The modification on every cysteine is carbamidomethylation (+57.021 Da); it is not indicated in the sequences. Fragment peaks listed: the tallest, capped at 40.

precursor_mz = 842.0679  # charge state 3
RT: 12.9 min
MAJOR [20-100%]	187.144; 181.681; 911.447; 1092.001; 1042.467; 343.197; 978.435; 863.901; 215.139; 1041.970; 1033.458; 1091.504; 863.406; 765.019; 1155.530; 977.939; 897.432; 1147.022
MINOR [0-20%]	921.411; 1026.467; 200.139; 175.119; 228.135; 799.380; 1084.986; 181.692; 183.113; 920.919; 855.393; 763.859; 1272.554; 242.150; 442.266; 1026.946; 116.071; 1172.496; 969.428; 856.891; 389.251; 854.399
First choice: TLQVQNDQASQREDSYEE[+14.0157]TIR
Estimated probability: 0.35
Other candidates: TLQVQNDQASQREDSYE[+14.0157]ETIR (confidence 0.35); TLQVQNDQASQRED[+14.0157]SYEETIR (confidence 0.05)
The fragments leave the site open.
Observed mass: 2523.182 Da
Labelled peaks, taking the likeliest candidate: a2+ 187.144, y7+ 911.447, y18++ isotope 1092.001, y17++ isotope 1042.467, b3+ 343.197, y16++ isotope 978.435, y14++ isotope 863.901, b2+ 215.139, y17++ 1041.970, y17-NH3++ 1033.458, y18++ 1091.504, y14++ 863.406, y16++ 977.939, y19-NH3++ 1147.022, y8+ 1026.467, internal-QV-CO 200.139, y1+ 175.119, internal-QV 228.135, y15++ 920.919, y12++ 763.859, internal-LQ 242.150, b4+ 442.266, y16-NH3++ 969.428, y3+ 389.251, y14-H2O++ 854.399

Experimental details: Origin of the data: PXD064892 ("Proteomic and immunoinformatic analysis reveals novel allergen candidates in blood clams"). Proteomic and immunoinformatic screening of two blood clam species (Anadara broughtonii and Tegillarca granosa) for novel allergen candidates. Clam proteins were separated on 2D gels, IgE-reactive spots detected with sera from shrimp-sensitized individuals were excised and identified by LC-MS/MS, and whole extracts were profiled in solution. Lyophilized clam soft tissue; 2D gel spots excised, Coomassie stained, in-gel trypsin digested, C18 StageTip desalted; nanoLC (EASY-nLC 1000, C18) coupled to Q Exactive HF MS/MS. In-solution S-Trap digests run on Orbitrap Exploris 240. For digestion, trypsin was used. Measured on Orbitrap Exploris 240.